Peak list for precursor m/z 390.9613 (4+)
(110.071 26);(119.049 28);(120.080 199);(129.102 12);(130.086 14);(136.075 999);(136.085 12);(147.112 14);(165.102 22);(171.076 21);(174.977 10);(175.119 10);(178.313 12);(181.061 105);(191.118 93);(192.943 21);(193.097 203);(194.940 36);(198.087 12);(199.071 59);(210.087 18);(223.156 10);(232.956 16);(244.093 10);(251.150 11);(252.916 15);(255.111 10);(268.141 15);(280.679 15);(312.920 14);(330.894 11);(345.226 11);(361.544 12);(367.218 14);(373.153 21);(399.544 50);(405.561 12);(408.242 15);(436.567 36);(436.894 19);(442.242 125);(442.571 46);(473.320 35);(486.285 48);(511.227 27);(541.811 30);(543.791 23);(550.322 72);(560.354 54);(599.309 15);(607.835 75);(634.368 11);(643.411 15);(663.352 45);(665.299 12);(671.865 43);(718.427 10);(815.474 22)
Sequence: AFQDQRPGTSGLRK, confident
Molecular formula: C66H109N23O21
Calculated mass: 1559.8168 Da
Matched intensity: 28%
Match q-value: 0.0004
Assignments:
  120.080 imm(F)
  129.102 y1-H2O
  130.086 y1-NH3
  147.112 y1
  191.118 a2
  280.679 y5 2+
  367.218 y10 3+
  405.561 y11 3+
  408.242 y8 2+
  473.320 y4
  486.285 y9 2+
  541.811 y10-NH3 2+
  550.322 y10 2+
  560.354 y5
  607.835 y11 2+
  663.352 y12-NH3 2+
  671.865 y12 2+
  718.427 y7
  815.474 y8

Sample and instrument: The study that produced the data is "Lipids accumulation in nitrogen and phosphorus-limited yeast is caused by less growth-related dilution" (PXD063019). The study's record names Yarrowia lipolytica and Rhodotorula toruloides. Sample conditions: strain: IFO0880; material: cells; method: label-free data-dependent acquisition, Orbitrap Fusion Lumos. enzyme=trypsin. Ions fragmented via HCD.